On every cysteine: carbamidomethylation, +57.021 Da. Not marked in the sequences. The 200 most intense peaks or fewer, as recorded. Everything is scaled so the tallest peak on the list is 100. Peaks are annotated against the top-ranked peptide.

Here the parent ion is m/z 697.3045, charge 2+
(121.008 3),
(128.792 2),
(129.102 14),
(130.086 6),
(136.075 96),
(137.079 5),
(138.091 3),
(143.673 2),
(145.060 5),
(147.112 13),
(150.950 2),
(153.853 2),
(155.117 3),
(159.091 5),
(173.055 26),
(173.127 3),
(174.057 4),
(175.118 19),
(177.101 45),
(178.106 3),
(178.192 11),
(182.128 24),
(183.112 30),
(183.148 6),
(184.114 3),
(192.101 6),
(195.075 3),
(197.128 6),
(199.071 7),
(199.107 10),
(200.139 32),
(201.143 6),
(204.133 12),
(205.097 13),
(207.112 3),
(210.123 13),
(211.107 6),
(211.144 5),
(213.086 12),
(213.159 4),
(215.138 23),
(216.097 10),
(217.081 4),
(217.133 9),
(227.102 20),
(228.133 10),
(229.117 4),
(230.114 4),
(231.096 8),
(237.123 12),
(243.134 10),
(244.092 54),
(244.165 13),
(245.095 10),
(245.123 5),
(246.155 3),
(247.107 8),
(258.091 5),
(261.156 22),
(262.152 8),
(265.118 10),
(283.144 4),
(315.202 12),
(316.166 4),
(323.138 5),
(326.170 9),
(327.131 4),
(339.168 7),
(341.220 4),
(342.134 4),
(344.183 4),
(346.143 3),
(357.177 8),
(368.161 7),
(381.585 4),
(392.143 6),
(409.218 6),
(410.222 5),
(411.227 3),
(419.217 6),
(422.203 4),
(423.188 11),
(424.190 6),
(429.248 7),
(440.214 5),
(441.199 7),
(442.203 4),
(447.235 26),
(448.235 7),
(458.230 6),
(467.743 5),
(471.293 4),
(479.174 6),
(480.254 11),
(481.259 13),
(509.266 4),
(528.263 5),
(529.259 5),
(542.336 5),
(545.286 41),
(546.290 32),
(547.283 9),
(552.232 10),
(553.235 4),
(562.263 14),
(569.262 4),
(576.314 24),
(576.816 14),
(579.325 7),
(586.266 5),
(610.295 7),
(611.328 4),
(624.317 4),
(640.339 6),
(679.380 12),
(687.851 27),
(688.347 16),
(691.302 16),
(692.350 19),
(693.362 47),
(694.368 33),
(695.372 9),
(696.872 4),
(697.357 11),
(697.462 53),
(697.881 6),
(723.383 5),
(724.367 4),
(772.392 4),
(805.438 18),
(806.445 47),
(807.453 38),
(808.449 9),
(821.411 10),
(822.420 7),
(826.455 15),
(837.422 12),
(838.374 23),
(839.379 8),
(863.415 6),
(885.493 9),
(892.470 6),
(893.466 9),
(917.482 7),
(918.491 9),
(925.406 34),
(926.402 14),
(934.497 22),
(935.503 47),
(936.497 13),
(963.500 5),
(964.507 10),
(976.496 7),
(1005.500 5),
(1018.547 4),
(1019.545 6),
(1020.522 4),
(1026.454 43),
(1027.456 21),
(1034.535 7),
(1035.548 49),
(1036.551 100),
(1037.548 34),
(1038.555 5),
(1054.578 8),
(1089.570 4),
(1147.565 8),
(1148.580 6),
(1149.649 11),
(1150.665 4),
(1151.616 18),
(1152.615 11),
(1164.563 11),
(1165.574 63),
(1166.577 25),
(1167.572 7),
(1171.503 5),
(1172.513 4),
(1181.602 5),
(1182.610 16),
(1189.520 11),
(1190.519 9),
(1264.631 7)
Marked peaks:
y1 +K	147.112
y2 +G	204.133
y3 +G	261.156
y4 +W	447.235
y5 +D	562.263
y6 +E	691.302
y7 +F	838.374
y8 +S	925.406
y9 +T	1026.454
y10 +Y	1189.520
b2 +GF	205.097
b3 +Y	368.161
y1-H2O	129.102
y1-NH3	130.086
y10-H2O	1171.503
a2	177.101
internal-FED	392.143
internal-SFED	479.174
immonium Y	136.075
immonium W	159.091
immonium Y iso1	137.079
a2 iso1	178.106
y4 iso1	448.235
y7 iso1	839.379
y8 iso1	926.402
y9 iso1	1027.456
y10-H2O iso1	1172.513
y10 iso1	1190.519
Sequences that fit:
- GFYTSFEDWGGK, 0.99
PTMs: none | Chemical formula: C66H84N14O20 | Theoretical neutral mass: 1392.5986 Da | Precursor mass error: -3.0 ppm | Protein: Beta/gamma crystallin domain-containing protein 1 (CRYBG1, Q9Y4K1) | Protein positions: 1790-1801 | Taxon: Homo sapiens
Looks chimeric with: DGALTQLNVAFSR [z=2] - b2 173.055, y1 175.118, b3 244.092, y2 262.152, b4 357.177, y3 409.218, y4 480.254, y5 579.325

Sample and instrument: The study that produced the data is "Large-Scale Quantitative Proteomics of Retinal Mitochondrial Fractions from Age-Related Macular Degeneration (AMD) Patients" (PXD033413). The sample was taken from Homo sapiens. Conditions of this sample: material: retinal pigment epithelium, organelle-enriched fraction; clinical group: no AMD (Minnesota Grading System stage 1). The enzyme used for digestion was trypsin. Instrument of acquisition: Orbitrap Fusion Lumos.